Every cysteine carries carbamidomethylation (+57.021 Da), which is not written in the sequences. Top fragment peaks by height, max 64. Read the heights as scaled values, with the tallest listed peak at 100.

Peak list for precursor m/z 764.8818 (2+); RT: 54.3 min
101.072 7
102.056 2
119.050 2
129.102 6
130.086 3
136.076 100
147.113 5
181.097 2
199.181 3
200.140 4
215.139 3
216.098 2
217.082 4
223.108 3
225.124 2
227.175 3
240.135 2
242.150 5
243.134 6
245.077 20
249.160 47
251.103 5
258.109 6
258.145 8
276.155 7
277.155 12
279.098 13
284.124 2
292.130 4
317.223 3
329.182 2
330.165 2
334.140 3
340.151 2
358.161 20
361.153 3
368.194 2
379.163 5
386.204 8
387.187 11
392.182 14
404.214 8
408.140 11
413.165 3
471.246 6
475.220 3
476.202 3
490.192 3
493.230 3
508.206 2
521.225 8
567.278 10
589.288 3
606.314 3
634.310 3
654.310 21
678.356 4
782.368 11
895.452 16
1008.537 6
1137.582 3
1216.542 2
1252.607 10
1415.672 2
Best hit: LYDELLQSYQEK (prob. 0.99)
Modified residues: none; Elemental formula: C69H105N15O24; Monoisotopic mass: 1527.7457 Da; Error: +2.2 ppm; Share of listed intensity explained: 92%; Cleavages seen: 11 of 11; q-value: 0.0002; Protein: Clusterin (CLU, Q29482); Protein positions: 340-351; Protein's organism: Equus caballus; Observed mass: 1527.749 Da
Peak labels:
147.113 → y1+
276.155 → y2+
404.214 → y3+
567.278 → y4+
654.310 → y5+
782.368 → y6+
895.452 → y7+
1008.537 → y8+
1137.582 → y9+
1252.607 → y10+
1415.672 → y11+
277.155 → b2+
392.182 → b3+
521.225 → b4+
634.310 → b5+
129.102 → y1-H2O+
130.086 → y1-NH3+
258.145 → y2-H2O+
386.204 → y3-H2O+
387.187 → y3-NH3+
249.160 → a2+
493.230 → a4+
606.314 → a5+
199.181 → internal LL-CO
215.139 → internal EL-CO
216.098 → internal QS
217.082 → internal DE-CO
223.108 → internal SY-CO
225.124 → internal EL-H2O
227.175 → internal LL
242.150 → internal LQ
243.134 → internal EL
245.077 → internal DE
251.103 → internal SY
258.109 → internal QE
279.098 → internal YD
292.130 → internal YQ
329.182 → internal LQS
340.151 → internal DEL-H2O
358.161 → internal DEL
361.153 → internal QSY-H2O
379.163 → internal QSY
408.140 → internal YDE
471.246 → internal DELL
508.206 → internal SYQE
101.072 → immonium Q
102.056 → immonium E
136.076 → immonium Y

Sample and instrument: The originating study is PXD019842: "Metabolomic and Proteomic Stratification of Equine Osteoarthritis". The sample originates from Equus caballus. Cleaved with trypsin. Which instrument? Q Exactive.